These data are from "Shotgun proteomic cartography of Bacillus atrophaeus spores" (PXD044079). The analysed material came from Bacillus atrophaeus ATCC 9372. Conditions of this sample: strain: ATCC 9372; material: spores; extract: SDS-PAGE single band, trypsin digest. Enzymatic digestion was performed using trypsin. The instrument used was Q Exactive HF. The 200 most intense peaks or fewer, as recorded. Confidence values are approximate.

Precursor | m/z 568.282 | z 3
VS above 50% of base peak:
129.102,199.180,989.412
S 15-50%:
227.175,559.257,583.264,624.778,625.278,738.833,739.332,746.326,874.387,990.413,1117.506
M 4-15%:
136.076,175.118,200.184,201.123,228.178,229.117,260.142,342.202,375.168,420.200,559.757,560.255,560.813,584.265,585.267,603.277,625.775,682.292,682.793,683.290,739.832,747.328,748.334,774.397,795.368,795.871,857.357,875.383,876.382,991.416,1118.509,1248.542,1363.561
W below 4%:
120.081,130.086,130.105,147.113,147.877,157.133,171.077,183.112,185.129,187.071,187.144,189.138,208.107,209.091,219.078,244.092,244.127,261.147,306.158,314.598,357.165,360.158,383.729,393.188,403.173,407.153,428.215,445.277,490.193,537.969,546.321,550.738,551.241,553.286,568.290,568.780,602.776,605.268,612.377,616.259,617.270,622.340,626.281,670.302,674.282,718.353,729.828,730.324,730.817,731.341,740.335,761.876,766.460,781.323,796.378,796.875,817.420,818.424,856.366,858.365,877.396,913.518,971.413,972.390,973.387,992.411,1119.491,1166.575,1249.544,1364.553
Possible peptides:
  IILDMKDQYYNMR [firm]
Modified residues: none | Molecular formula: C75H119N19O22S2 | Backbone bonds with an ion: 12 of 12 | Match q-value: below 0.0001 | From protein: Peptidase T (pepT, A0ABM5M2F4) | Taxon: Bacillus atrophaeus
Annotated peaks:
  136.08 immonium Y
  175.12 y1
  199.18 a2
  200.18 a2 13C
  201.12 internal LD-CO
  227.18 b2
  228.18 b2 13C
  229.12 internal LD
  244.09 internal DQ
  244.13 internal KD
  260.14 internal MK
  261.15 internal MK 13C
  306.16 y2
  342.20 internal ILD
  360.16 internal LDM
  375.17 internal DMK
  403.17 y3-NH3
  407.15 internal DQY
  420.20 y3
  490.19 internal DMKD
  550.74 y8-NH3^2+
  551.24 y8-NH3^2+ 13C
  559.26 y8^2+
  559.76 y8^2+ 13C
  560.26 y8^2+ 13C2
  583.26 y4
  584.27 y4 13C
  616.26 y9-NH3^2+
  624.78 y9^2+
  625.28 y9^2+ 13C
  625.78 y9^2+ 13C2
  626.28 y9^2+ 13C3
  682.29 y10^2+
  682.79 y10^2+ 13C
  683.29 y10^2+ 13C2
  729.83 y11-H2O^2+
  730.32 y11-NH3^2+
  738.83 y11^2+
  739.33 y11^2+ 13C
  739.83 y11^2+ 13C2
  740.34 y11^2+ 13C3
  746.33 y5
  747.33 y5 13C
  748.33 y5 13C2
  795.37 y12^2+
  795.87 y12^2+ 13C
  796.38 y12^2+ 13C2
  796.88 y12^2+ 13C3
  857.36 y6-NH3
  858.37 y6-NH3 13C
  874.39 y6
  875.38 y6 13C
  876.38 y6 13C2
  972.39 y7-NH3
  973.39 y7-NH3 13C
  989.41 y7
  990.41 y7 13C
  991.42 y7 13C2
  992.41 y7 13C3
  1117.51 y8
  1118.51 y8 13C
  1248.54 y9
  1249.54 y9 13C
  1363.56 y10
  1364.55 y10 13C